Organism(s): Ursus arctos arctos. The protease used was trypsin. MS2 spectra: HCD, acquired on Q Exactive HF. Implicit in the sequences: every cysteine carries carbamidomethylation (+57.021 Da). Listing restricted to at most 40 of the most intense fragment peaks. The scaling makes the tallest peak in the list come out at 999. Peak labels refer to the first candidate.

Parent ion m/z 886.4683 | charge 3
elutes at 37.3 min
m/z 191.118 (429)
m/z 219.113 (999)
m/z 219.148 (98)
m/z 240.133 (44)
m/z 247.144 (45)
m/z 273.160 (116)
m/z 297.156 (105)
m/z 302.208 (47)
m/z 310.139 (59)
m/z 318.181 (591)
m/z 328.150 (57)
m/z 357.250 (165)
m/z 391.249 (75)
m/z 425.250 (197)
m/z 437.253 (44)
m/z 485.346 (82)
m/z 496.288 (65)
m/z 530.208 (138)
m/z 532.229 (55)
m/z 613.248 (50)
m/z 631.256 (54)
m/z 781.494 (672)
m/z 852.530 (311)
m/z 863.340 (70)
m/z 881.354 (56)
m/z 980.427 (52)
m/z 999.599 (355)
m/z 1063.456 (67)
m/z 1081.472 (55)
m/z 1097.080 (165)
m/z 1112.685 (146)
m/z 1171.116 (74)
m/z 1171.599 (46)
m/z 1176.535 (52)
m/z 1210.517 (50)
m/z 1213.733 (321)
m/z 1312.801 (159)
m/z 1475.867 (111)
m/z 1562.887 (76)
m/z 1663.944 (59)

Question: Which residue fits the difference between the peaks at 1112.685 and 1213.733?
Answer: Gap 101.048: threonine (T), residue mass 101.048.

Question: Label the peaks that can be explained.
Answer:
357.250  y3
485.346  y4
781.494  y7
391.249  y7²⁺
852.530  y8
999.599  y9
1112.685  y10
1213.733  y11
1312.801  y12
1475.867  y13
1562.887  y14
1663.944  y15
1097.080  y20²⁺
219.113  b2
318.181  b3
191.118  a2
219.148  internal FV-CO
240.133  internal APA
247.144  internal FV
297.156  internal PAQ
310.139  internal PTE-H2O
328.150  internal PTE
425.250  internal PAQK
530.208  internal PTESD
631.256  internal PTESDT

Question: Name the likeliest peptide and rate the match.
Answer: AFVFPTESDTSYVTLFAPAQKPLK
Match confidence: high

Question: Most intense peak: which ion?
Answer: What appears at m/z 219.113 is b2, namely the first 2 residues (AF), charge 1+.

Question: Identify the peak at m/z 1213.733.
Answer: What appears at m/z 1213.733 is y11, namely the last 11 residues (TLFAPAQKPLK), charge 1+.

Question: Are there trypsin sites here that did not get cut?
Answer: Count: 0.